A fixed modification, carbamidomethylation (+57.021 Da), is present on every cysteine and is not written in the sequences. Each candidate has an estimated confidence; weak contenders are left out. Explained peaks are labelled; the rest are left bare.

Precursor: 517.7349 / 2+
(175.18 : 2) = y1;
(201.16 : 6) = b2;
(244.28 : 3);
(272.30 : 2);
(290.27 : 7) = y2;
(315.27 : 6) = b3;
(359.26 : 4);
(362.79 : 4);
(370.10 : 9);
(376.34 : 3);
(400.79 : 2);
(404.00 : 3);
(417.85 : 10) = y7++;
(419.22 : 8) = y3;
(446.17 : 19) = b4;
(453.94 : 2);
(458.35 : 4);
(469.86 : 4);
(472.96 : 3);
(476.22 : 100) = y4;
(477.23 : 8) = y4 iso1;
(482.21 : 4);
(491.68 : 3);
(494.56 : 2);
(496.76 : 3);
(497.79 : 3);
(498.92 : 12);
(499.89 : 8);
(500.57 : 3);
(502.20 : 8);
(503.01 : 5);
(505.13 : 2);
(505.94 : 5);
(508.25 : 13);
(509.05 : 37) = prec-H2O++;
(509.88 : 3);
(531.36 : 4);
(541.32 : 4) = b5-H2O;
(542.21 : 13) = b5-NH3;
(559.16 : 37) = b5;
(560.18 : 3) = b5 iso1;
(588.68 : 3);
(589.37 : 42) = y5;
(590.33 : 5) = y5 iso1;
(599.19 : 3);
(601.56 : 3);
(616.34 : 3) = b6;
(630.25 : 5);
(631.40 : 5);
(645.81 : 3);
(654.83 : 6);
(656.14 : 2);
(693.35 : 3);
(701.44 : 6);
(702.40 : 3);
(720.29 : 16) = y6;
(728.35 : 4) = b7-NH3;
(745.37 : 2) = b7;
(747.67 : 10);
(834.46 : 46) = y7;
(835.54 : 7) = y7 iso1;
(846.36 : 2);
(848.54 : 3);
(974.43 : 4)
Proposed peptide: AENMIGEDR
Estimated probability: 0.99
Modified residues: none
Formula: C40H67N13O17S
Calculated mass: 1033.4499 Da
Precursor mass error: +5.2 ppm
Bond coverage: 7 of 8
From protein: Stress protein DDR48 (DDR48, P18899)
Residues: 32-40
Protein's organism: Saccharomyces cerevisiae
Order taken from the database: A1-E2

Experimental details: This one is from Saccharomyces cerevisiae. The sample was digested using trypsin. Spectrometer: LTQ Orbitrap. Fragment m/z values are accurate only to about 0.5.